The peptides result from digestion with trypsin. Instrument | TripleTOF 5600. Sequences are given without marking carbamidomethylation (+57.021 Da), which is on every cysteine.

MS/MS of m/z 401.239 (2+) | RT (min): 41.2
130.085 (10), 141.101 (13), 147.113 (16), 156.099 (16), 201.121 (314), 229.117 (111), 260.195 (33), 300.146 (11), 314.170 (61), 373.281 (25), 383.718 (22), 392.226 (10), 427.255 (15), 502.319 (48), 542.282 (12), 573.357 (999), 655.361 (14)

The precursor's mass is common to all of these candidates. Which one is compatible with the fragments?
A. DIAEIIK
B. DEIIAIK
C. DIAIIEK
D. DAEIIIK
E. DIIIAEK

Result: A, DIAEIIK.

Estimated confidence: 0.99
Interpreted peaks:
- 130.085: y1-NH3
- 147.113: y1
- 201.121: a2
- 229.117: b2
- 260.195: y2
- 314.170: int. IAE
- 373.281: y3
- 392.226: prec-H2O++
- 427.255: int. IAEI
- 502.319: y4
- 542.282: b5
- 573.357: y5
- 655.361: b6